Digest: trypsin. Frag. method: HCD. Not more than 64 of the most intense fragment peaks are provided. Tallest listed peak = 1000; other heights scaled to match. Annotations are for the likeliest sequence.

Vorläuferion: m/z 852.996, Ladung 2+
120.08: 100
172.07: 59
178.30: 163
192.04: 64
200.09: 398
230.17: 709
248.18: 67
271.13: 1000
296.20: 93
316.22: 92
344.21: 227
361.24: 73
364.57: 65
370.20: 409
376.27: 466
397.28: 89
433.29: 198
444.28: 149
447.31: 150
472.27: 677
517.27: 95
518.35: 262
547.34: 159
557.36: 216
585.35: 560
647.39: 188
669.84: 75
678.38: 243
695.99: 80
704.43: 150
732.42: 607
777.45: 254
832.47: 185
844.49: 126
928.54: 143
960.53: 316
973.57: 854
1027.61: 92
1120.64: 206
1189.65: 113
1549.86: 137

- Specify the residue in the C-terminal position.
  Lysine, symbol K.

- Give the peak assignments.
  y1 +K(+229.16) (376.27), y2 +G (433.29), y3 +N (547.34), y4 +M (678.38), y5 +V (777.45), y7 +PV (973.57), y8 +F (1120.64), b1 +(+229.16)-N (344.21), b2 +Q (472.27), b3 +L (585.35), b4 +F (732.42), b6 +PV (928.54), b7 +V (1027.61), a1 (316.22), a3 (557.36), a4 (704.43), precursor-NH3++ (844.49), internal NG (172.07), internal PVV (296.20), imm. F (120.08), cleaved tag (230.17)

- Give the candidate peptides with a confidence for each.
  (+229.16)-NQLFPVVMNGK(+229.16) - very strong, 99%

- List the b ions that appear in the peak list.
  b1, b2, b3, b4, b6 and b7.

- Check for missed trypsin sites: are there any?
  Missed cleavages: none.

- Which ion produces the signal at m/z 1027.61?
  The ion at m/z 1027.61 is b7, corresponding to the first 7 residues (NQLFPVV), charge 1+.